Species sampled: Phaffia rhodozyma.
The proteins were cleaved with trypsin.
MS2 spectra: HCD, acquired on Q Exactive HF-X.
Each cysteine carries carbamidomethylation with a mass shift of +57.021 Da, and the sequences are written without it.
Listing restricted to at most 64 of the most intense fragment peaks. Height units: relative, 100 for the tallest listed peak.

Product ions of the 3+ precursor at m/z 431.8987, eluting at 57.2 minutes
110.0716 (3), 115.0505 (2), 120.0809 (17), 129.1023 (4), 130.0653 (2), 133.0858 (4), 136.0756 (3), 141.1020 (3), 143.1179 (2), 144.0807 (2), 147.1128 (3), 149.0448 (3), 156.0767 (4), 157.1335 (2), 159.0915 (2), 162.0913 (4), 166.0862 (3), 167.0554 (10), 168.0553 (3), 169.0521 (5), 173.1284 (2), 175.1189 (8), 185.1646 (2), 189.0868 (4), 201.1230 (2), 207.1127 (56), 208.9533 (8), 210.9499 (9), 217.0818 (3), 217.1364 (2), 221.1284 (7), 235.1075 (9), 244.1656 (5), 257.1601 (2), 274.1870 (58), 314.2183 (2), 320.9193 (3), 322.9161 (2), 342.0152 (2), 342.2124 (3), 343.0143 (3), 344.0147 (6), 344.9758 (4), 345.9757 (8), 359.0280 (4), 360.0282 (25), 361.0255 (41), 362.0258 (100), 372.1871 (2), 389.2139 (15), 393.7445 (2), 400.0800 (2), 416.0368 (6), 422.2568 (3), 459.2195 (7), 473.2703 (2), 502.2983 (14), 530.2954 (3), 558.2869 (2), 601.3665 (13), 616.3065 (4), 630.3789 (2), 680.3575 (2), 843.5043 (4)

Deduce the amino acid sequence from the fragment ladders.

Precursor: m/z 431.8987; charge: 3+; neutral mass: 1292.674 Da.

y series read C-terminus first; origin at water plus a proton (19.018):
y1 175.1189: +156.1011 = R
y2 274.1870: +99.0681 = V
y3 389.2139: +115.0269 = D
y4 502.2983: +113.0844 = L/I
y5 601.3665: +99.0682 = V
y(n) 843.5043: +242.1378 = tentatively E + L/I, or K + N, order unknown
Delta (MH+ - last y): 450.18 = a gap, not read here

Partial sequence: <gap 450.18><gap 242.1378>VLDVR. L = Leu or Ile.

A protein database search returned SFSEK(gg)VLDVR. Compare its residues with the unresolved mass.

450.18: SFSE, 450.175 by calculation
242.1378: K(gg), 242.138 by calculation
Calculated mass 1292.672 Da; observed 1292.674 Da.

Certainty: 0.99
Matched peaks: 274.1870 is y2; 207.1127 is a2; 120.0809 is immonium F; 389.2139 is y3; 502.2983 is y4; 601.3665 is y5; 235.1075 is b2; 175.1189 is y1; 459.2195 is int. SEK(gg); 843.5043 is y6; 422.2568 is y6²⁺; 530.2954 is y8²⁺; 558.2869 is int. SEK(gg)V; 372.1871 is y3-NH3; 257.1601 is y2-NH3